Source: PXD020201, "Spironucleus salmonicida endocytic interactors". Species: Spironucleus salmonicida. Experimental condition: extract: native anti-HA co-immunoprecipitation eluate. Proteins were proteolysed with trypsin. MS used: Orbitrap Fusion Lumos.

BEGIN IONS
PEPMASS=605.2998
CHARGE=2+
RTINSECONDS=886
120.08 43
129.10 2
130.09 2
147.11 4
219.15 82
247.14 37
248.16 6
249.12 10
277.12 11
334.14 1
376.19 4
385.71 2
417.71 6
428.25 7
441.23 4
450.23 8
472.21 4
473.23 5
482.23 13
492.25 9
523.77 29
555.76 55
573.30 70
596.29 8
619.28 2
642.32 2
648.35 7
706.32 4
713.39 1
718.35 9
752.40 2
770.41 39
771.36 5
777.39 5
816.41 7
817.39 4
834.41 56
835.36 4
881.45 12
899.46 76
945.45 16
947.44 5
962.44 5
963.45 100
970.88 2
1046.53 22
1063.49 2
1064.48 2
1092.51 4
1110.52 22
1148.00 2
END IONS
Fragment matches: y1 147.11; y2 248.16; y4 492.25; y5 648.35; y6 777.39; y7 834.41; y7++ 417.71; y8 963.45; y8++ 482.23; y9 1110.52; y9++ 555.76; b2 247.14; b3 376.19; b6 718.35; b8 962.44; b9 1063.49; y1-H2O 129.10; y1-NH3 130.09; y4-CH4SO 428.25; y6-CH4SO 713.39; y7-CH4SO 770.41; y7-H2O 816.41; y7-NH3 817.39; y7-CH4SO++ 385.71; y8-CH4SO 899.46; y8-H2O 945.45; y8-CH4SO++ 450.23; y8-H2O++ 473.23; y9-CH4SO 1046.53; y9-H2O 1092.51; y9-CH4SO++ 523.77; a2 219.15; prec-CH4SO++ 573.30; prec-H2O++ 596.29; FE-CO internal 249.12; FE internal 277.12; FEG internal 334.14; EGER internal 472.21; immonium F 120.08; b9 isotope 1064.48
Peptide candidates:
1. VFEGERPM(ox)TK | 0.99
Mods: oxidation on M8
Calculated monoisotopic mass: 1208.5860 Da
Explained intensity: 95%